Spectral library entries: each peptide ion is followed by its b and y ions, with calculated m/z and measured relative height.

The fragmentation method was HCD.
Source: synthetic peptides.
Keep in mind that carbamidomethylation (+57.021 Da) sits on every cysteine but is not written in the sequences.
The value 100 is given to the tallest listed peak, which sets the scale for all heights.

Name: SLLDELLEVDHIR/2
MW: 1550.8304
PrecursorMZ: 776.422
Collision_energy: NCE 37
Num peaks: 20
175.119 25 y1
201.123 83 b2
288.203 13 y2
314.207 11 b3
384.704 1 y6++
425.262 100 y3
429.234 12 b4
441.246 3 y7++
540.289 30 y4
558.277 10 b5
562.309 1 y9++
639.357 39 y5
671.361 4 b6
676.364 1 y11++
768.400 67 y6
881.484 83 y7
994.568 43 y8
1123.611 24 y9
1238.638 46 y10
1351.722 19 y11

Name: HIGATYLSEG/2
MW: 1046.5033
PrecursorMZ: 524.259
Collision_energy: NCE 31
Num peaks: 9
205.082 14 y2
251.150 15 b2
292.114 29 y3
379.209 15 b4
422.222 11 b8++
480.257 39 b5
643.320 100 b6
756.404 51 b7
843.436 23 b8

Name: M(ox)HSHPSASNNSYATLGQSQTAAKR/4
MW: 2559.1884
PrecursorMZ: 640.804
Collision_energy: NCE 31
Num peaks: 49
175.119 23 y1
255.100 3 b4++
273.672 5 y5++
285.102 24 b2
303.214 7 y2
337.701 3 y6++
347.142 13 b6++
372.134 10 b3
374.251 16 y3
381.217 12 y7++
382.661 11 b7++
426.177 10 b8++
467.526 3 b13+++
473.757 51 y9++
483.198 23 b9++
501.209 6 b14+++
509.193 47 b4
530.299 38 y10++
540.220 49 b10++
546.336 47 y5
580.823 64 y11++
583.736 65 b11++
616.341 87 y12++
665.267 23 b12++
674.394 29 y6
684.675 18 y20+++
693.277 8 b6
697.873 52 y13++
700.786 26 b13++
741.389 37 y14++
751.310 15 b14++
759.372 2 y22+++
761.426 73 y7
764.314 8 b7
798.410 20 y15++
836.363 5 b16++
851.346 7 b8
855.432 7 y16++
889.485 21 y8
898.948 10 y17++
934.466 10 y18++
946.506 100 y9
965.389 15 b9
977.982 8 y19++
1026.509 7 y20++
1059.591 22 y10
1079.432 4 b10
1160.638 17 y11
1231.675 9 y12

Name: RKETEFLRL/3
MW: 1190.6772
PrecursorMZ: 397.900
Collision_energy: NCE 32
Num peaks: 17
132.102 7 y1
143.105 2 b2++
207.627 9 b3++
258.150 9 b4++
274.681 2 y4++
285.203 20 b2
288.203 42 y2
322.672 4 b5++
401.287 62 y3
414.246 19 b3
515.294 11 b4
530.799 2 b8++
548.355 100 y4
644.336 11 b5
677.398 29 y5
778.446 8 y6
791.405 2 b6

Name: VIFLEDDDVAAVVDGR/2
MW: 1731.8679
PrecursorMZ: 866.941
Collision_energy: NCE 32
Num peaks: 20
175.119 7 y1
213.160 100 b2
232.140 85 y2
347.167 23 y3
360.228 63 b3
446.236 36 y4
473.312 8 b4
545.304 25 y5
602.355 3 b5
616.341 30 y6
687.378 59 y7
786.447 31 y8
832.409 1 b7
901.474 26 y9
947.436 4 b8
1016.501 29 y10
1131.528 59 y11
1260.570 77 y12
1373.654 34 y13
1520.723 25 y14

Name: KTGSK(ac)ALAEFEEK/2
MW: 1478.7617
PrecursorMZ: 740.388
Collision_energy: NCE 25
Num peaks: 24
147.113 36 y1
230.150 24 b2
276.155 80 y2
374.203 12 b4
405.198 21 y3
544.309 18 b5
552.266 52 y4
602.814 5 b11++
615.346 23 b6
667.335 27 b12++
676.341 83 y12++
681.309 24 y5
728.430 43 b7
752.346 60 y6
799.467 28 b8
865.430 36 y7
928.510 62 b9
936.467 49 y8
1075.578 21 b10
1106.573 17 y9
1204.621 86 b11
1250.626 82 y11
1333.663 64 b12
1351.674 100 y12

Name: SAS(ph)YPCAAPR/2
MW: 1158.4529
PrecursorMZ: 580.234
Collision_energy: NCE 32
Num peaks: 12
159.076 7 b2
175.119 2 y1
272.172 7 y2
326.075 4 b3
336.168 38 y6++
343.209 6 y3
414.246 7 y4
417.700 3 y7++
574.277 13 y5
671.329 100 y6
834.393 7 y7
1001.391 2 y8

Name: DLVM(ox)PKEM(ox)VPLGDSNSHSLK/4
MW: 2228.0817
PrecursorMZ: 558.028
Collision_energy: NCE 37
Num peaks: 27
147.113 22 y1
229.118 73 b2
260.197 8 y2
328.187 25 b3
347.229 20 y3
350.689 2 b6++
385.532 4 y11+++
386.701 10 y7++
444.215 4 y8++
472.725 20 y9++
475.222 10 b4
484.288 14 y4
488.728 2 b8++
529.267 16 y10++
571.320 18 y5
577.794 33 y11++
685.363 12 y6
772.395 27 y7
829.412 8 b7
877.941 4 y16++
887.422 16 y8
944.443 100 y9
976.448 10 b8
1057.527 31 y10
1075.516 4 b9
1154.580 29 y11
1253.648 2 y12

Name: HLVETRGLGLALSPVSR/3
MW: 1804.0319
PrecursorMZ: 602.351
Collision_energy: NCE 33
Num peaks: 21
175.119 4 y1
229.640 1 y4++
251.150 29 b2
350.219 2 b3
458.272 6 y4
479.261 1 b4
482.272 2 b9++
538.814 3 b10++
545.304 8 y5
574.333 5 b11++
630.875 2 b12++
658.388 5 y6
663.896 20 y13++
674.391 3 b13++
728.418 13 y14++
729.425 8 y7
777.952 100 y15++
834.494 55 y16++
842.509 1 y8
899.531 3 y9
1069.636 4 y11

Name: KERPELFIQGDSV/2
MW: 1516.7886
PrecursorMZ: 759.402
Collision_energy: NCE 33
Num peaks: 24
118.086 21 y1
205.118 100 y2
258.145 7 b2
320.145 4 y3
377.167 4 y4
377.216 6 b6++
414.246 38 b3
450.751 52 b7++
505.225 30 y5
507.293 36 b8++
511.299 2 b4
571.322 36 b9++
599.833 7 b10++
618.309 6 y6
640.341 36 b5
657.346 39 b11++
700.862 12 b12++
753.425 46 b6
900.494 99 b7
1013.578 78 b8
1141.636 32 b9
1198.658 8 b10
1260.658 4 y11
1313.685 17 b11

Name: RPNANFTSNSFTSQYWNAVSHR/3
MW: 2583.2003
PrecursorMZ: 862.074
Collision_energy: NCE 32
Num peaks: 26
175.119 24 y1
399.210 54 y3
435.222 8 y7++
498.278 32 y4
501.741 6 b9++
545.257 34 b10++
553.284 11 b5
569.315 28 y5
580.783 10 y9++
669.315 30 b12++
674.823 8 y11++
683.358 66 y6
700.353 22 b6
801.400 25 b7
858.392 11 b15++
869.438 100 y7
888.432 26 b8
1002.475 36 b9
1032.501 81 y8
1089.507 44 b10
1160.560 46 y9
1236.576 39 b11
1247.592 43 y10
1337.623 9 b12
1348.639 40 y11
1495.708 10 y12

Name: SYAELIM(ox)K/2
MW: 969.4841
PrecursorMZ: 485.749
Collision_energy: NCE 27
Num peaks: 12
147.113 3 y1
251.103 43 b2
294.148 16 y2
322.140 9 b3
360.702 2 y6++
407.232 11 y3
442.233 4 y7++
451.182 2 b4
520.316 14 y4
649.359 21 y5
720.396 100 y6
883.459 2 y7

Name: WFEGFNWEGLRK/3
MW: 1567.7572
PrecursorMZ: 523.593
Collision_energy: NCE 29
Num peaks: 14
147.113 14 y1
303.214 5 y2
334.155 10 b2
394.724 12 y6++
451.746 6 y7++
473.319 77 y4
525.280 12 y8++
553.791 57 y9++
602.362 49 y5
618.312 100 y10++
691.846 83 y11++
788.441 34 y6
902.484 21 y7
1106.574 17 y9

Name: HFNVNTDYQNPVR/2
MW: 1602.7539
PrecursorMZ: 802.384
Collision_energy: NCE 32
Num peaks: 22
175.119 11 y1
274.187 1 y2
285.135 89 b2
371.240 15 y3
399.178 17 b3
485.283 8 y4
498.246 15 b4
612.289 6 b5
613.342 6 y5
713.337 2 b6
776.405 42 y6
828.363 7 b7
891.432 12 y7
991.427 2 b8
992.480 20 y8
1106.522 52 y9
1119.485 2 b9
1205.591 33 y10
1233.528 4 b10
1319.634 100 y11
1330.581 3 b11
1466.702 41 y12